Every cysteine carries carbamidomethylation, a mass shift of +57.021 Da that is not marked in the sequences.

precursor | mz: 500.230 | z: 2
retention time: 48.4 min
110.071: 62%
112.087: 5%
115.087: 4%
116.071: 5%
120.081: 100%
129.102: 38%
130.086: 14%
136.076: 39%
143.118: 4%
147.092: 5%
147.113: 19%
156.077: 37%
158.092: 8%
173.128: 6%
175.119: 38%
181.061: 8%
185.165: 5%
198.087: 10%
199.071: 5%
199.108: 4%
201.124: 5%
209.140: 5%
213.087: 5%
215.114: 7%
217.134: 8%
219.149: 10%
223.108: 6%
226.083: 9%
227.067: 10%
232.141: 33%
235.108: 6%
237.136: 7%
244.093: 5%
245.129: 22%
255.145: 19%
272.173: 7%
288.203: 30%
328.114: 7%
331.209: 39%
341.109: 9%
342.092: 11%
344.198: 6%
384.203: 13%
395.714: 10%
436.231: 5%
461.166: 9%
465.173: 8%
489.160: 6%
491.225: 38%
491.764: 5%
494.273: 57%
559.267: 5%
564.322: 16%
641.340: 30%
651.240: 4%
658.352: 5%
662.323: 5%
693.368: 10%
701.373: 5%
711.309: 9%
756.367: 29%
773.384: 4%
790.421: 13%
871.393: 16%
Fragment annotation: 175.119 [y1 +R], 232.141 [y2 +G], 331.209 [y3 +V], 494.273 [y4 +Y], 641.340 [y5 +F], 756.367 [y6 +D], 871.393 [y7 +D], 244.093 [b2 +QD], 158.092 [y1-NH3], 215.114 [y2-NH3], 226.083 [b2-H2O], 227.067 [b2-NH3], 341.109 [b3-H2O], 342.092 [b3-NH3], 489.160 [b4-NH3], 651.240 [b5-H2O], 491.225 [parent-H2O^2+], 112.087 [R-NH3 immonium], 120.081 [F immonium], 136.076 [Y immonium]
Interpretation: QDDFYVGR
Est. probability: 0.99
Molecular formula: C44H62N12O15
Calculated mass: 998.4458 Da
Intensity explained: 50%
Backbone bonds with an ion: 7 of 7
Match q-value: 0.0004
Peptide ends: one end was not made by the enzyme
Stretches of unproven order: none

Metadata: Peptides were generated by digestion with trypsin. Setup: Orbitrap Exploris 480, HCD.